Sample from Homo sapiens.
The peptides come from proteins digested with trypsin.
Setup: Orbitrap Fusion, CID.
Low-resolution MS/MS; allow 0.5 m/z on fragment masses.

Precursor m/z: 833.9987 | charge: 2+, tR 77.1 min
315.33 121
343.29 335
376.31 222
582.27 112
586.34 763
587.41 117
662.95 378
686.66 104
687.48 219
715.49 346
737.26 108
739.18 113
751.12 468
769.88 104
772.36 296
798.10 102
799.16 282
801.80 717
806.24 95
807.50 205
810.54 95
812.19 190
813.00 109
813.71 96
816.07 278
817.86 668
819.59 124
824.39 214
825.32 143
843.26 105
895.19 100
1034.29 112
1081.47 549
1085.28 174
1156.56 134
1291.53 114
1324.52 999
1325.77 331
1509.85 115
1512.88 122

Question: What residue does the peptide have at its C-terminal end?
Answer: K, that is, lysine.

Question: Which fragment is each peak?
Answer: 315.33 = a1+ | 343.29 = b1+ | 376.31 = y1+ | 582.27 = b4+ | 586.34 = y3+ | 587.41 = y3+ iso1 | 662.95 = y13++ | 715.49 = y4+ | 772.36 = y5+ | 806.24 = b8-H2O+ | 824.39 = b8+ | 825.32 = b8+ iso1 | 843.26 = y6+ | 895.19 = b9+ | 1081.47 = b11+ | 1156.56 = y11+ | 1291.53 = b13+ | 1324.52 = y13+

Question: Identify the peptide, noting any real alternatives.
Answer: (+229.16)-LPAAGGGAAGEPLK(+229.16), probability 0.99

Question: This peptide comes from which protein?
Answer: E3 ubiquitin-protein ligase TRIM71 (TRIM71, Q2Q1W2), residues 75 to 88.

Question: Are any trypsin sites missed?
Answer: Zero.

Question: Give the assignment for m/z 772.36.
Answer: m/z 772.36 is identified as y5+, representing the last 5 residues (GEPLK), charge 1+.

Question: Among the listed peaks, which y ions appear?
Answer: y1, y3, y4, y5, y6, y11 and y13.